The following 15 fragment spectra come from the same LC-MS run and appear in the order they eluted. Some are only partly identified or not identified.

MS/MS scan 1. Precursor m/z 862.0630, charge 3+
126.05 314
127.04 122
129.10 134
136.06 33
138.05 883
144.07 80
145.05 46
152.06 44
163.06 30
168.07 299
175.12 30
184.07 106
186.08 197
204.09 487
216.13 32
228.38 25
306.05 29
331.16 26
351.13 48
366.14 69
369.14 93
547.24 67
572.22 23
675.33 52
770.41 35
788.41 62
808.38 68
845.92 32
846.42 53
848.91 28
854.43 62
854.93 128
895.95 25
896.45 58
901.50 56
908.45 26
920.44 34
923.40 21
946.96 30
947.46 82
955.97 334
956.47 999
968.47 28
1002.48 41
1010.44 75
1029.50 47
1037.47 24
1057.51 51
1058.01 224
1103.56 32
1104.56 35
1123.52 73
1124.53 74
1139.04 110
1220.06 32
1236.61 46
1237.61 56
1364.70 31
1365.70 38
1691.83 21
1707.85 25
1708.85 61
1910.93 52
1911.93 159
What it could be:
* SKDTDKLLSDTN[Glycan:HexNAc2Hex2Fuc1]NTR | fairly confident, 90%
Modified residues: an N-glycan of composition HexNAc2Hex2Fuc1 on N12
Error: +0.5 ppm
Protein match: protein-tyrosine-phosphatase (LOC118280661, A0A9R0DZH3)
Location: 171-185
Residues whose order the peaks leave open: S1-K2, T4-D5, S9-D10, T11-T14
Labelled peaks: 138.05 (HexNAc fragment oxonium), 144.07 (HexNAc fragment oxonium), 168.07 (HexNAc-2H2O oxonium), 175.12 (y_1), 186.08 (HexNAc-H2O oxonium), 204.09 (HexNAc oxonium), 216.13 (b_2), 331.16 (b_3), 366.14 (HexHexNAc oxonium), 547.24 (b_5), 675.33 (b_6), 770.41 (b_7-H2O), 788.41 (b_7), 854.43 (Y0 2+), 854.93 (Y0 2+ iso1), 901.50 (b_8), 920.44 (y_8), 955.97 (Y1 2+), 1057.51 (Y2 2+), 1103.56 (b_10), 1104.56 (b_10 iso1), 1707.85 (Y0), 1910.93 (Y1)

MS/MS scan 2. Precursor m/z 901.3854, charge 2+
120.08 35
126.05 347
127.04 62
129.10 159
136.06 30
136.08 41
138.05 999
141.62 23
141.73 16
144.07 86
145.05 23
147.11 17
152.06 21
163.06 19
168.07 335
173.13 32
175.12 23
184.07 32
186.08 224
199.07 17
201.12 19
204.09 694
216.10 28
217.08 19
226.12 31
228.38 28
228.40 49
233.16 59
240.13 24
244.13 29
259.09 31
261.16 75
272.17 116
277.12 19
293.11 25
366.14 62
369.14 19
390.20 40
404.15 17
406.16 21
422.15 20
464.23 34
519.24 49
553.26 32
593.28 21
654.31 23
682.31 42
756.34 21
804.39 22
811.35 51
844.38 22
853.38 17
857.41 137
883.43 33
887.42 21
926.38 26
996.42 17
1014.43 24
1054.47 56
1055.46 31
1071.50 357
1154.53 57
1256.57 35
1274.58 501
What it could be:
* LFEEYEN[Glycan:HexNAc2Hex2]K | fairly confident, 90%
Modified residues: an N-glycan of composition HexNAc2Hex2 on N7
Error: -0.1 ppm
Residues whose order the peaks leave open: L1-F2
Labelled peaks: 120.08 (imm. F), 129.10 (y_1-H2O), 136.08 (imm. Y), 138.05 (HexNAc fragment oxonium), 144.07 (HexNAc fragment oxonium), 147.11 (y_1), 168.07 (HexNAc-2H2O oxonium), 186.08 (HexNAc-H2O oxonium), 204.09 (HexNAc oxonium), 233.16 (a_2), 244.13 (y_2-NH3), 259.09 (EE internal), 261.16 (b_2), 277.12 (FE internal), 293.11 (EY internal), 366.14 (HexHexNAc oxonium), 390.20 (b_3), 404.15 (EEY-H2O internal), 406.16 (FEE internal), 422.15 (EEY internal), 519.24 (b_4), 553.26 (y_4), 654.31 (a_5), 682.31 (b_5), 811.35 (b_6), 1071.50 (Y0), 1274.58 (Y1)

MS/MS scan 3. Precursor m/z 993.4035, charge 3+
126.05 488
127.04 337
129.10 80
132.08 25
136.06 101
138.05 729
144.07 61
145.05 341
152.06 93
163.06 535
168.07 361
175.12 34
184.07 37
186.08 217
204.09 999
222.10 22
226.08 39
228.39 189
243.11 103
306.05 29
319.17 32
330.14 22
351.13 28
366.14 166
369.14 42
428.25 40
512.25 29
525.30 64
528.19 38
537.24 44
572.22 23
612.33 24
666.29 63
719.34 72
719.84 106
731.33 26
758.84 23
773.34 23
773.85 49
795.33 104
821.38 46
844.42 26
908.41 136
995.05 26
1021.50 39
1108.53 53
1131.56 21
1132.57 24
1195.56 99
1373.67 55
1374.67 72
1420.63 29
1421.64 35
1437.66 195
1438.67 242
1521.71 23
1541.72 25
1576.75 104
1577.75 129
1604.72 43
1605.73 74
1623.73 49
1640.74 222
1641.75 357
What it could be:
* N[Glycan:HexNAc2Hex7]QSSILEEAM[Oxidation]GSR | fairly confident, 90%
Modified residues: an N-glycan of composition HexNAc2Hex7 on N1 and oxidation on M10
Error: +1.2 ppm
Residues whose order the peaks leave open: N1-Q2, A9-M10, G11-S12
Labelled peaks: 138.05 (HexNAc fragment oxonium), 144.07 (HexNAc fragment oxonium), 168.07 (HexNAc-2H2O oxonium), 175.12 (y_1), 186.08 (HexNAc-H2O oxonium), 204.09 (HexNAc oxonium), 226.08 (b_2-NH3), 243.11 (b_2), 319.17 (y_3), 330.14 (b_3), 366.14 (HexHexNAc oxonium), 512.25 (b_5-H2O), 528.19 (Hex2HexNAc oxonium), 537.24 (y_5), 666.29 (y_6), 719.34 (Y0 2+), 719.84 (Y0 2+ iso1), 731.33 (y_7-CH4SO), 795.33 (y_7), 844.42 (y_8-CH4SO), 908.41 (y_8), 1021.50 (y_9), 1108.53 (y_10), 1131.56 (y_11-CH4SO), 1132.57 (y_11-CH4SO iso1), 1195.56 (y_11), 1437.66 (Y0), 1438.67 (Y0 iso1), 1640.74 (Y1), 1641.75 (Y1 iso1)

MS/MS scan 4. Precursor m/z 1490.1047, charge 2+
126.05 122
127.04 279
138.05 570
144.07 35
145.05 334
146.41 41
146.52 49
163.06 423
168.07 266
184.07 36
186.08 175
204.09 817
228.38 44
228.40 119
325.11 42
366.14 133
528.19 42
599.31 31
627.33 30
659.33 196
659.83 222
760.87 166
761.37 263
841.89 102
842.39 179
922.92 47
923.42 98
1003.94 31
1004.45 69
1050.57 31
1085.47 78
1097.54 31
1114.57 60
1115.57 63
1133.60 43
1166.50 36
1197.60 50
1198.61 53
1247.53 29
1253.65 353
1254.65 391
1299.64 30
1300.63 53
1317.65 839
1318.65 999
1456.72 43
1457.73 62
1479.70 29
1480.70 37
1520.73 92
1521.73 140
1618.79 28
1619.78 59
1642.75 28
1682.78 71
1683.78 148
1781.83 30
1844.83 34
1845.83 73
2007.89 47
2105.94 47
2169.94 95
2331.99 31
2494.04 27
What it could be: no confident match

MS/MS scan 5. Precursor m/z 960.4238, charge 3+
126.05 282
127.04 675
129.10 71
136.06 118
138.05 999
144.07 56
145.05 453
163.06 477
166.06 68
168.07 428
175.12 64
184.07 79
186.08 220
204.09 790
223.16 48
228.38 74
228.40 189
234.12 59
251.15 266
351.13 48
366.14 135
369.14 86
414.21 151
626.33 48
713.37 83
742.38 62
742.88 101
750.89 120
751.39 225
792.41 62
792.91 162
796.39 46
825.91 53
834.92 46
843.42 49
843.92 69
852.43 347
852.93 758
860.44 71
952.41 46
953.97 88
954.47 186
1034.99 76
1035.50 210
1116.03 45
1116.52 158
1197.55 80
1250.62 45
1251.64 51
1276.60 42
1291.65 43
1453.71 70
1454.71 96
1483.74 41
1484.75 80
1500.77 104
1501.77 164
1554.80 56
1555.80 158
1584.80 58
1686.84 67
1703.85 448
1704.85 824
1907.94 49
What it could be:
* LHYLN[Glycan:HexNAc2Hex6]FSHNSIR | fairly confident, 90%
Modified residues: an N-glycan of composition HexNAc2Hex6 on N5
Error: +3.7 ppm
Residues whose order the peaks leave open: L1-H2, L4-N5, H8-I11
Labelled peaks: 138.05 (HexNAc fragment oxonium), 144.07 (HexNAc fragment oxonium), 168.07 (HexNAc-2H2O oxonium), 175.12 (y_1), 186.08 (HexNAc-H2O oxonium), 204.09 (HexNAc oxonium), 223.16 (a_2), 251.15 (b_2), 366.14 (HexHexNAc oxonium), 414.21 (b_3), 626.33 (y_5), 713.37 (y_6), 750.89 (Y0 2+), 852.43 (Y1 2+), 860.44 (y_7), 953.97 (Y2 2+), 954.47 (Y2 2+ iso1), 1034.99 (Y3 2+), 1116.03 (Y4 2+), 1250.62 (y_10), 1251.64 (y_10 iso1), 1500.77 (Y0), 1501.77 (Y0 iso1), 1703.85 (Y1), 1704.85 (Y1 iso1)

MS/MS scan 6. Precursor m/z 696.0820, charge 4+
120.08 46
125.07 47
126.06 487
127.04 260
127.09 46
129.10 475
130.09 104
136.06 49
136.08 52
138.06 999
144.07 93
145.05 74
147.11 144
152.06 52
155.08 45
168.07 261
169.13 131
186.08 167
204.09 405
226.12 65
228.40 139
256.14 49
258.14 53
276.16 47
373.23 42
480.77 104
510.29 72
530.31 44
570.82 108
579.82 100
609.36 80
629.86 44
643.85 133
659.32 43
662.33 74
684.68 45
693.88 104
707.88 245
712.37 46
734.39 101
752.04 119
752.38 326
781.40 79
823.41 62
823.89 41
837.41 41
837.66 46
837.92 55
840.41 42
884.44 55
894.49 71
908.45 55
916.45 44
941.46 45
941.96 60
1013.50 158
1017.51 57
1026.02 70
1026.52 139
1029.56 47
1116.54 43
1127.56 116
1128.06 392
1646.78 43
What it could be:
* KMIHVGDLPFHN[Glycan:HexNAc2Hex2]GTEVEK | fairly confident, 90%
Modified residues: an N-glycan of composition HexNAc2Hex2 on N12
Error: +1.4 ppm
Residues whose order the peaks leave open: K1-I3, G6-D7, P9-N12, G13-V16
Labelled peaks: 120.08 (imm. F), 129.10 (y_1-H2O), 130.09 (y_1-NH3), 138.06 (HexNAc fragment oxonium), 144.07 (HexNAc fragment oxonium), 147.11 (y_1), 168.07 (HexNAc-2H2O oxonium), 186.08 (HexNAc-H2O oxonium), 204.09 (HexNAc oxonium), 258.14 (y_2-H2O), 276.16 (y_2), 373.23 (b_3), 510.29 (b_4), 609.36 (b_5), 662.33 (y_6), 752.04 (Y1 3+), 781.40 (b_7), 894.49 (b_8), 1026.02 (Y0 2+), 1026.52 (Y0 2+ iso1), 1127.56 (Y1 2+)

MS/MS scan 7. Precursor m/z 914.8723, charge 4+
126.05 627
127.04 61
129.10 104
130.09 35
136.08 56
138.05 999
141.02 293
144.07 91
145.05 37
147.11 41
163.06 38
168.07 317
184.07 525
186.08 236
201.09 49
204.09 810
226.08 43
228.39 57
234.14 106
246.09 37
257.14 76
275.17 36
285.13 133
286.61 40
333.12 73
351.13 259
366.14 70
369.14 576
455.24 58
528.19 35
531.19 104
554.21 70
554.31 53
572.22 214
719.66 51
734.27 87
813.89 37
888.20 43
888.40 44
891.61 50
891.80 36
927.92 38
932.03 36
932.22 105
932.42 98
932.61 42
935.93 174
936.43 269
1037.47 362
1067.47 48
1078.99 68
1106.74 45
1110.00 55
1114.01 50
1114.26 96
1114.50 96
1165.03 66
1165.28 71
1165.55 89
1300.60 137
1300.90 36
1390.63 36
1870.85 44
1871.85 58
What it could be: none found

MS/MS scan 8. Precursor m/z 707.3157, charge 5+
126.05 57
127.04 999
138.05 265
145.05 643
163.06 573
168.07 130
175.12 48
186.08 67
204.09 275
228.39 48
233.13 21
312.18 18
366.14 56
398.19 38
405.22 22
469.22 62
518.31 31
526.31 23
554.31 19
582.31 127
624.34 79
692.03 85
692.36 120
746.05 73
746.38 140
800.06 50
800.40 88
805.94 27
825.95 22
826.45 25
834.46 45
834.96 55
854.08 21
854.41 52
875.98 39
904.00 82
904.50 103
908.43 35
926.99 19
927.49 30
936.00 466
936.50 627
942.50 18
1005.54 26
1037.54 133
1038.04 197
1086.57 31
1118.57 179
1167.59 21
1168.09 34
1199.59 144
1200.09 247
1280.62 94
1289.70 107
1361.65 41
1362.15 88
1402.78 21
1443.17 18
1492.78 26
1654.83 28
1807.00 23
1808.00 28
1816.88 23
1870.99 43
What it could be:
* M[Oxidation]LHALPHIN[Glycan:HexNAc2Hex9]VTLHR | fairly confident, 90%
Modified residues: oxidation on M1 and an N-glycan of composition HexNAc2Hex9 on N9
Error: -0.3 ppm
Residues whose order the peaks leave open: M1-H3, P6-V10, T11-L12
Labelled peaks: 138.05 (HexNAc fragment oxonium), 168.07 (HexNAc-2H2O oxonium), 175.12 (y_1), 186.08 (HexNAc-H2O oxonium), 204.09 (HexNAc oxonium), 233.13 (a_2), 312.18 (y_2), 366.14 (HexHexNAc oxonium), 398.19 (b_3), 405.22 (b_4-CH4SO), 469.22 (b_4), 518.31 (b_5-CH4SO), 526.31 (y_4), 554.31 (a_5), 582.31 (b_5), 624.34 (Y1 3+), 692.03 (Y2 3+), 692.36 (Y2 3+ iso1), 746.05 (Y3 3+), 746.38 (Y3 3+ iso1), 800.06 (Y4 3+), 800.40 (Y4 3+ iso1), 834.46 (Y0 2+), 834.96 (Y0 2+ iso1), 854.08 (Y5 3+), 854.41 (Y5 3+ iso1), 936.00 (Y1 2+), 936.50 (Y1 2+ iso1), 1037.54 (Y2 2+), 1038.04 (Y2 2+ iso1), 1118.57 (Y3 2+), 1199.59 (Y4 2+), 1200.09 (Y4 2+ iso1), 1280.62 (Y5 2+), 1870.99 (Y1)

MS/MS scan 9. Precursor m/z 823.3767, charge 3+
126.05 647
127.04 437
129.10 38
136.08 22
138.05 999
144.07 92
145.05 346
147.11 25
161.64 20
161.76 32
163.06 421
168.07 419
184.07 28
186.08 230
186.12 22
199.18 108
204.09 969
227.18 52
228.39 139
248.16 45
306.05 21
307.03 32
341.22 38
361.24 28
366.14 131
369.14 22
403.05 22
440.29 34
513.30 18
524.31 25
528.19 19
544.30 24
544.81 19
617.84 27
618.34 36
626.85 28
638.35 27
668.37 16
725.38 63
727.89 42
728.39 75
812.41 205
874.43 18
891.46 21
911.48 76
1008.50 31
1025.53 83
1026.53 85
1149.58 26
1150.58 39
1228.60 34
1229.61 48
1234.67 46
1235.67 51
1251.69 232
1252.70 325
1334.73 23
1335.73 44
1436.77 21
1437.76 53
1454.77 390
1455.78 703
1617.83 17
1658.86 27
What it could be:
* LLN[Glycan:HexNAc2Hex5]VSSNYLTK | fairly confident, 90%
Modified residues: an N-glycan of composition HexNAc2Hex5 on N3
Error: -0.7 ppm
Residues whose order the peaks leave open: none
Labelled peaks: 129.10 (y_1-H2O), 136.08 (imm. Y), 138.05 (HexNAc fragment oxonium), 144.07 (HexNAc fragment oxonium), 147.11 (y_1), 168.07 (HexNAc-2H2O oxonium), 186.08 (HexNAc-H2O oxonium), 199.18 (a_2), 204.09 (HexNAc oxonium), 227.18 (b_2), 248.16 (y_2), 341.22 (b_3), 361.24 (y_3), 366.14 (HexHexNAc oxonium), 440.29 (b_4), 524.31 (y_4), 528.19 (Hex2HexNAc oxonium), 638.35 (y_5), 725.38 (y_6), 727.89 (Y1 2+), 728.39 (b_7), 812.41 (y_7), 874.43 (b_8-NH3), 891.46 (b_8), 911.48 (y_8), 1008.50 (y_9-NH3), 1025.53 (y_9), 1026.53 (y_9 iso1), 1251.69 (Y0), 1252.70 (Y0 iso1), 1454.77 (Y1)

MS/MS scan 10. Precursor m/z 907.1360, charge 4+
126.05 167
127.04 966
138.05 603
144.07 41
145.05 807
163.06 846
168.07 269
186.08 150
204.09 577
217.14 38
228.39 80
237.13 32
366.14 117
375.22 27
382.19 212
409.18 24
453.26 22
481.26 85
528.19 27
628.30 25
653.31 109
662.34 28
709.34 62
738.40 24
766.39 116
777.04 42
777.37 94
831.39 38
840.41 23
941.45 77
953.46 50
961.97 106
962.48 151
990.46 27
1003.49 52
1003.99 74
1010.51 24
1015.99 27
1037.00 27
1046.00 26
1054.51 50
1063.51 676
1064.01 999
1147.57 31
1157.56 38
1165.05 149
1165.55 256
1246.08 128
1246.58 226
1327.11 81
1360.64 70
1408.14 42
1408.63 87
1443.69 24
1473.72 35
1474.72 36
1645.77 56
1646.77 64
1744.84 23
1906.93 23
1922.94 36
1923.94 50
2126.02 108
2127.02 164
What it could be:
* MIHVGDLPFHN[Glycan:HexNAc2Hex8]GTEVEK | fairly confident, 90%
Modified residues: an N-glycan of composition HexNAc2Hex8 on N11
Error: -0.6 ppm
Residues whose order the peaks leave open: M1-H3, G5-D6, P8-F9, G12-E14, V15-K17
Labelled peaks: 138.05 (HexNAc fragment oxonium), 144.07 (HexNAc fragment oxonium), 168.07 (HexNAc-2H2O oxonium), 186.08 (HexNAc-H2O oxonium), 204.09 (HexNAc oxonium), 217.14 (a_2), 237.13 (HV internal), 366.14 (HexHexNAc oxonium), 375.22 (y_3), 382.19 (b_3), 409.18 (HVGD internal), 453.26 (a_4), 481.26 (b_4), 528.19 (Hex2HexNAc oxonium), 653.31 (b_6), 662.34 (y_6), 709.34 (Y1 3+), 738.40 (a_7), 766.39 (b_7), 777.04 (Y2 3+), 777.37 (Y2 3+ iso1), 831.39 (y_15-NH3 2+), 961.97 (Y0 2+), 962.48 (Y0 2+ iso1), 1010.51 (b_9), 1063.51 (Y1 2+), 1064.01 (Y1 2+ iso1), 1147.57 (b_10), 1157.56 (y_10), 1165.05 (Y2 2+), 1165.55 (Y2 2+ iso1), 1246.08 (Y3 2+), 1246.58 (Y3 2+ iso1), 1327.11 (Y4 2+), 1408.14 (Y5 2+), 1408.63 (Y5 2+ iso1), 1922.94 (Y0), 1923.94 (Y0 iso1), 2126.02 (Y1), 2127.02 (Y1 iso1)

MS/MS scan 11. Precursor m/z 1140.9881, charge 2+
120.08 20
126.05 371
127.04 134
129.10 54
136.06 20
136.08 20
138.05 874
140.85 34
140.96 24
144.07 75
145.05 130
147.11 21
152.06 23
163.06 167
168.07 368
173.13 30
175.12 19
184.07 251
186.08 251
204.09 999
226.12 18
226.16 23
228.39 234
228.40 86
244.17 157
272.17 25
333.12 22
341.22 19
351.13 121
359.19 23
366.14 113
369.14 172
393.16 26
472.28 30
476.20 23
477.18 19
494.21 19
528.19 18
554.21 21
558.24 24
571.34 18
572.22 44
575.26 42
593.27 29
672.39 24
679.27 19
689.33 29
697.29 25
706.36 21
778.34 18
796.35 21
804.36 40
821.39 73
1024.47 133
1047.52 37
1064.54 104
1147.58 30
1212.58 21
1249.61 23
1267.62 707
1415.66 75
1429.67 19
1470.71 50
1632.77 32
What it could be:
* MN[Glycan:HexNAc2Hex5]FTVLDPK | fairly confident, 90%
Modified residues: an N-glycan of composition HexNAc2Hex5 on N2
Error: +0.7 ppm
Residues whose order the peaks leave open: M1-F3
Labelled peaks: 120.08 (imm. F), 129.10 (y_1-H2O), 138.05 (HexNAc fragment oxonium), 144.07 (HexNAc fragment oxonium), 147.11 (y_1), 168.07 (HexNAc-2H2O oxonium), 186.08 (HexNAc-H2O oxonium), 204.09 (HexNAc oxonium), 226.16 (y_2-H2O), 244.17 (y_2), 359.19 (y_3), 366.14 (HexHexNAc oxonium), 393.16 (b_3), 472.28 (y_4), 476.20 (b_4-H2O), 477.18 (b_4-NH3), 494.21 (b_4), 528.19 (Hex2HexNAc oxonium), 571.34 (y_5), 575.26 (b_5-H2O), 593.27 (b_5), 672.39 (y_6), 689.33 (b_6-NH3), 706.36 (b_6), 804.36 (b_7-NH3), 821.39 (b_7), 1064.54 (Y0), 1267.62 (Y1), 1470.71 (Y2), 1632.77 (Y3)

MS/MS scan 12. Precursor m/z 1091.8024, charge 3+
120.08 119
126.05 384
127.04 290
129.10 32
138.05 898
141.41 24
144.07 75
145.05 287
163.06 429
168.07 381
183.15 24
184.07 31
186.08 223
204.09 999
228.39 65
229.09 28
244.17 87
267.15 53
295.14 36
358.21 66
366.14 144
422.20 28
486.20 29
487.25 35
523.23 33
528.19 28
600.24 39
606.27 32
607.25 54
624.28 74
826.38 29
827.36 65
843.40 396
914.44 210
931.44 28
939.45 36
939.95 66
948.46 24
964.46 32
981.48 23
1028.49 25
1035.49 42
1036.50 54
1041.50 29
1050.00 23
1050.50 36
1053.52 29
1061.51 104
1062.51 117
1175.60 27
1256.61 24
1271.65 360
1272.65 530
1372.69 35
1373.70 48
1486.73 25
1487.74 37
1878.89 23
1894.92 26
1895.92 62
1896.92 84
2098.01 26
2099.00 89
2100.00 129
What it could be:
* FFN[Glycan:HexNAc2Hex6]NTPLFAPC[Carbamidomethyl]VENPK | fairly confident, 90%
Modified residues: an N-glycan of composition HexNAc2Hex6 on N3 and carbamidomethylation on C11
Error: +0.4 ppm
Residues whose order the peaks leave open: P6-L7, P10-V12, P15-K16
Labelled peaks: 120.08 (imm. F), 129.10 (y_1-H2O), 138.05 (HexNAc fragment oxonium), 144.07 (HexNAc fragment oxonium), 168.07 (HexNAc-2H2O oxonium), 186.08 (HexNAc-H2O oxonium), 204.09 (HexNAc oxonium), 229.09 (NN internal), 244.17 (y_2), 267.15 (a_2), 295.14 (b_2), 358.21 (y_3), 366.14 (HexHexNAc oxonium), 422.20 (y_7 2+), 486.20 (PC[Carbamidomethyl]VE internal), 487.25 (y_4), 523.23 (b_4), 528.19 (Hex2HexNAc oxonium), 600.24 (PC[Carbamidomethyl]VEN internal), 606.27 (b_5-H2O), 607.25 (b_5-NH3), 624.28 (b_5), 826.38 (y_7-NH3), 843.40 (y_7), 914.44 (y_8), 964.46 (b_8-NH3), 981.48 (b_8), 1035.49 (b_9-NH3), 1036.50 (b_9-NH3 iso1), 1061.51 (y_9), 1062.51 (y_9 iso1), 1271.65 (y_11), 1272.65 (y_11 iso1), 1372.69 (y_12), 1373.70 (y_12 iso1), 1486.73 (y_13), 1487.74 (y_13 iso1), 1894.92 (Y0), 2098.01 (Y1)

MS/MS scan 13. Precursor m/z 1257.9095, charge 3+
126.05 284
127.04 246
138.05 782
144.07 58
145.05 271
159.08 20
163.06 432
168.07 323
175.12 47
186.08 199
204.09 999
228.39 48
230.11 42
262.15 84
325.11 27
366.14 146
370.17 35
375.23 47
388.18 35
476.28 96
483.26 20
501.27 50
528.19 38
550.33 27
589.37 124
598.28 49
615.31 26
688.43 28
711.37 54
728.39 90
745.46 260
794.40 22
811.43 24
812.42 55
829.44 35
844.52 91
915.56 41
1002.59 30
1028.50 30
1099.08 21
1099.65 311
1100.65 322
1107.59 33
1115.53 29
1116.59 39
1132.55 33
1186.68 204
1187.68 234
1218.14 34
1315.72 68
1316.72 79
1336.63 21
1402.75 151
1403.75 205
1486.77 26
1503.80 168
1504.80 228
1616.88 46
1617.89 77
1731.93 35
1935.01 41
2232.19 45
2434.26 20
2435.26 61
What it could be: unassigned

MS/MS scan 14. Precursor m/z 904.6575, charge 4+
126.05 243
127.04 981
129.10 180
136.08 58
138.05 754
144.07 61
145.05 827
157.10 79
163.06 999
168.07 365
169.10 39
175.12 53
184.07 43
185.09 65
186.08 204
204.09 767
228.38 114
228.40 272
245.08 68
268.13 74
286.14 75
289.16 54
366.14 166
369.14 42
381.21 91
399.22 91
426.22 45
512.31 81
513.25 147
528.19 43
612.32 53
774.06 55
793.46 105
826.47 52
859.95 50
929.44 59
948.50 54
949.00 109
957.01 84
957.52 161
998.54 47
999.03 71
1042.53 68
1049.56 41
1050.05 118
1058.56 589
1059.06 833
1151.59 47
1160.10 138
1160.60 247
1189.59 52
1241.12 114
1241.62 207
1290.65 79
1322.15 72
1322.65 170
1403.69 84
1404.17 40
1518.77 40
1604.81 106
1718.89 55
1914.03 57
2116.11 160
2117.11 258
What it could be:
* SPTLLSNLTFLNVSHNR, carrying an N-glycan of composition HexNAc2Hex8 (+1702.581 Da) at an undetermined site | fairly confident, 90%
Labelled peaks: 138.05 (HexNAc fragment oxonium), 144.07 (HexNAc fragment oxonium), 157.10 (a_2), 168.07 (HexNAc-2H2O oxonium), 175.12 (y_1), 185.09 (b_2), 186.08 (HexNAc-H2O oxonium), 204.09 (HexNAc oxonium), 268.13 (b_3-H2O), 286.14 (b_3), 289.16 (y_2), 366.14 (HexHexNAc oxonium), 381.21 (b_4-H2O), 399.22 (b_4), 426.22 (y_3), 512.31 (b_5), 513.25 (y_4), 528.19 (Hex2HexNAc oxonium), 612.32 (y_5), 826.47 (b_8), 957.01 (Y0 2+), 957.52 (Y0 2+ iso1), 1058.56 (Y1 2+), 1059.06 (Y1 2+ iso1), 1160.10 (Y2 2+), 1160.60 (Y2 2+ iso1), 1241.12 (Y3 2+), 1241.62 (Y3 2+ iso1), 1322.15 (Y4 2+), 1322.65 (Y4 2+ iso1), 2116.11 (Y1), 2117.11 (Y1 iso1)

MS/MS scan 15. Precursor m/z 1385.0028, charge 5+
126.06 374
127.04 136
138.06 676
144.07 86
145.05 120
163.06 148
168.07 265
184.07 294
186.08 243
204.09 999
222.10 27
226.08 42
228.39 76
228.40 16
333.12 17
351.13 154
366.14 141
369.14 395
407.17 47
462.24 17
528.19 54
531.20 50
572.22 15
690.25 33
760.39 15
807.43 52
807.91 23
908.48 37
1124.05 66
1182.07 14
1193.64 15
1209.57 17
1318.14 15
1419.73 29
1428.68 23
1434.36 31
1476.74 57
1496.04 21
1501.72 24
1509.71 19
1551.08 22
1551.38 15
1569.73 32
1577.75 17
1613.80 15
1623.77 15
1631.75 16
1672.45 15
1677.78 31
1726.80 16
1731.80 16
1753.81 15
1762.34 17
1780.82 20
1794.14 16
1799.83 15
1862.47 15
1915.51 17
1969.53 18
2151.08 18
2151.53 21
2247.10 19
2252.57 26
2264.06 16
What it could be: no peptide assigned

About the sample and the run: Organisms in this study: Spodoptera frugiperda and Trichoplusia ni. Qualitative glycoproteomic survey of the native N-glycoproteome of insect cell lines used for recombinant protein production, looking for non-human glycan features such as phosphorylcholine and glucuronic acid. Whole-cell tryptic digests were enriched for glycopeptides by ion-pairing HILIC, and individual fractions were analysed by LC-MS/MS. These runs are fractions of a single pooled Sf9 sample. Sf9 cells grown 4 days in plain IPL-41 medium, lysed in urea, reduced, alkylated and trypsin-digested; C18-SPE cleanup, then IP-HILIC (TSK-Amide 80) glycopeptide fractionation; data-dependent nanoLC-ESI-MS/MS on an Orbitrap Exploris 480. Conditions of this sample: strain: Sf9; material: whole cell lysate; medium: IPL-41 medium without additives; time: 4 days; extract: tryptic glycopeptides, IP-HILIC enriched; fraction: IP-HILIC fraction 35. Cleaved with trypsin. Data acquired on Orbitrap Exploris 480.